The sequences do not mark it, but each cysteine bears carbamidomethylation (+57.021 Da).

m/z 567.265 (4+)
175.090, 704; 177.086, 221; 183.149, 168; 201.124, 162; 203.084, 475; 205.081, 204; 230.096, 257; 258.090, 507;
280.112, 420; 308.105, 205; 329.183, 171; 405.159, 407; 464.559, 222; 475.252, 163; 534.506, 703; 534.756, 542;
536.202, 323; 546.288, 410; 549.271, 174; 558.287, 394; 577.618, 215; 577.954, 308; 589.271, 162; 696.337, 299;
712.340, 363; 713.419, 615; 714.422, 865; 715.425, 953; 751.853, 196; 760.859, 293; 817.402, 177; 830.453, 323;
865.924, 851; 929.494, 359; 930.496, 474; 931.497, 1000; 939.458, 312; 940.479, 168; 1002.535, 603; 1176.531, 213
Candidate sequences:
* MPCFPIESKEEEDKAEQAK | 99%
Elemental formula: C96H152N24O35S2 | Calculated monoisotopic mass: 2265.0293 Da | Share of listed intensity explained: 41% | Cleavages seen: 9 of 18 | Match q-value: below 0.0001 | Neutral mass: 2265.031 Da | Residues the ladder does not order: P2-C3, S8-K9, E10-K14, E16-K19
Marked peaks: 201.124 y2-NH3 | 329.183 y3-NH3 | 405.159 int. PCF | 464.559 y12(3+) | 475.252 y4 | 534.506 y18(4+) | 534.756 y18(4+) 13C | 536.202 b4 | 546.288 y5 | 577.618 y15(3+) | 577.954 y15(3+) 13C | 696.337 y12(2+) | 712.340 y18(3+) | 751.853 y13-H2O(2+) | 760.859 y13(2+) | 817.402 y14(2+) | 865.924 y15(2+) | 939.458 y16(2+) | 1176.531 y10

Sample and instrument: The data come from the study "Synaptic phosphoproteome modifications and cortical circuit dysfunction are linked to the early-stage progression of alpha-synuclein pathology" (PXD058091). The sample was sourced from Mus musculus. Mice were injected in the cortex or striatum with mouse alpha-synuclein preformed fibrils (PFFs) or monomeric alpha-synuclein as control to model early synucleinopathy. Phosphoproteomics of sensorimotor cortex homogenates 3 months post-injection compares PFF- versus monomer-injected animals for each injection site. Conditions of this sample: strain: C57; material: sensorimotor cortex homogenate; treatment: alpha-synuclein preformed fibrils; time: 3 months post-injection; extract: phosphopeptide enrichment (PolyMAC). Proteolysis: trypsin. Fragmentation was carried out by HCD, with Orbitrap Fusion Lumos as the instrument.